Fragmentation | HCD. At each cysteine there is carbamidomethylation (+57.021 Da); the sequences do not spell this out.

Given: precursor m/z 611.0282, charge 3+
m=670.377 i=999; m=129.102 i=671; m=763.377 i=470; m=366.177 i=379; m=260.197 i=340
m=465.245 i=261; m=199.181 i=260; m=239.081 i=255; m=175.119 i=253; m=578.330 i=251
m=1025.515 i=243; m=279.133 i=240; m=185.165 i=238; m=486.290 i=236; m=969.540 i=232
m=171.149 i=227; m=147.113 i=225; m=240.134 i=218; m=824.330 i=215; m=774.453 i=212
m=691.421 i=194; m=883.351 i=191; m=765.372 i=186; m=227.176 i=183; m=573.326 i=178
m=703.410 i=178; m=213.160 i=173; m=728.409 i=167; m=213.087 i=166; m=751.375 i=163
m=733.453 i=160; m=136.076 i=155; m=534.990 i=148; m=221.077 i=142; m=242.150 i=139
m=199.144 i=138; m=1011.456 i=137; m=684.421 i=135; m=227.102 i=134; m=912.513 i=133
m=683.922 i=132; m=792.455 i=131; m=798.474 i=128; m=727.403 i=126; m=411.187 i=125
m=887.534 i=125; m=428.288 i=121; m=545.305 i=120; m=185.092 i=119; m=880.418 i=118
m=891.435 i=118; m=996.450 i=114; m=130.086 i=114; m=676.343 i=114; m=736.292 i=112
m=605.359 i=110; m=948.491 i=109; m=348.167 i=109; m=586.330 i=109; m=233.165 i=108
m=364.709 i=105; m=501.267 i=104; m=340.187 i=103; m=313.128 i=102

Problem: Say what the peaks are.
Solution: 129.102 y1-H2O, 130.086 y1-NH3, 147.113 y1, 260.197 y2, 340.187 internal PEL, 348.167 b3-H2O, 366.177 b3, 411.187 internal PSPE, 465.245 b4, 486.290 y4, 534.990 y14+++, 573.326 y5, 578.330 b5, 605.359 prec-NH3+++, 670.377 y6, 683.922 y12++, 684.421 y12++ 13C, 691.421 b6, 733.453 y13++, 774.453 b7-H2O, 792.455 b7, 798.474 y7, 887.534 b8-H2O

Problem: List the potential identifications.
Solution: {"LDHVLLTLQKPSPELK": "high, 99%"}